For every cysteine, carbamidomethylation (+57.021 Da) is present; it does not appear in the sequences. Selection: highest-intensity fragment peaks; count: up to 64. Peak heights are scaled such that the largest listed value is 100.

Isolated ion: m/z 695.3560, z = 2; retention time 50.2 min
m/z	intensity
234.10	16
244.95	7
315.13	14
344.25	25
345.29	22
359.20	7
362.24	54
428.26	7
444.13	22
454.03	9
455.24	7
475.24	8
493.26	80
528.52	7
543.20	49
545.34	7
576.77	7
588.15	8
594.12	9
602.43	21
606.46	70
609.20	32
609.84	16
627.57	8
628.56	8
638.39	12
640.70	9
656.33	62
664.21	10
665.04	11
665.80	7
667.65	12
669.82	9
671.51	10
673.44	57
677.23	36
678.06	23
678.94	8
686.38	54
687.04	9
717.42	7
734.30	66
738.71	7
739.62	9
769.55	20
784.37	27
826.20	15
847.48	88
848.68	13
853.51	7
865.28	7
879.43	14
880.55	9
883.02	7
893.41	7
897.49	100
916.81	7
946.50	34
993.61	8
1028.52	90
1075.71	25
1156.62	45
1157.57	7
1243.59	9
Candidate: DAQEVLQLMQSK
Confidence: firm, 99%
Other possibilities: nothing close
Chemical formula: C58H100N16O21S; Calculated monoisotopic mass: 1388.6970 Da; Mass error: +0.3 ppm; Cleavages seen: 10 of 11; Protein's organism: Trypanosoma brucei
Fragment ions: y2 234.10; b3 315.13; y3-18 344.25; y3 362.24; b4 444.13; y4-18 475.24; y4 493.26; b5 543.20; y10^2+ 602.43; y5 606.46; b6 656.33; p-18^2+ 686.38; y6-17 717.42; y6 734.30; b7 784.37; y7 847.48; b8-18 879.43; b8-18 M+1 880.55; b8 897.49; y8 946.50; b9 1028.52; y9 1075.71; b10 1156.62; b10 M+1 1157.57; b11 1243.59

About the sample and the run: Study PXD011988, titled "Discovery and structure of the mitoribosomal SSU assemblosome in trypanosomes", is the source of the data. Sample species: Trypanosoma brucei brucei TREU927. Reduction (TCEP), alkylation (iodoacetamide), Lys-C and trypsin digestion, Sep-Pak tC18 cleanup; LC-MS/MS on LTQ Orbitrap Elite, 120,000 resolution MS1, ion trap fragmentation. Recorded for this sample: strain: TREU927; material: affinity-purified mitoribosomal small subunit assembly intermediate. Peptides were produced with trypsin as the protease. Acquisition was done on LTQ Orbitrap Elite. Fragment m/z values are accurate only to about 0.5.